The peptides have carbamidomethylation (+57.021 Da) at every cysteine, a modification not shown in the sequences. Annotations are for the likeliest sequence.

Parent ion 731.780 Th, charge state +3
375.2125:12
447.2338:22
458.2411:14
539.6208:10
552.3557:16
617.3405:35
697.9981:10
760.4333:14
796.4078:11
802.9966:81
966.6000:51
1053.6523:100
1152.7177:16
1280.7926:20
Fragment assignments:
- 1053.6523: y10
- 802.9966: y15++
- 966.6000: y18++
- 617.3405: y6
- 447.2338: y4
- 1280.7926: y12
- 1152.7177: y11
- 458.2411: b4-H2O
Possible sequences:
- NFLTLPNIKVPLILGIWGGK (confidence 90%)
Calculated monoisotopic mass: 2192.3085 Da
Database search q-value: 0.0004
Order not shown by the fragments: N1-F2, L3-L5, P6-I8, P11-L14, G15-I16, W17-K20

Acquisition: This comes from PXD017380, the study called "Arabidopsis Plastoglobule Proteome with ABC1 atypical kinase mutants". Organism: Arabidopsis thaliana. Recorded for this sample: strain: Col-0; time: 2.5 weeks growth; medium: soil, 16 hour photoperiod. Proteins were subjected to digestion with trypsin. The mass spectrometer used for acquisition was Q Exactive.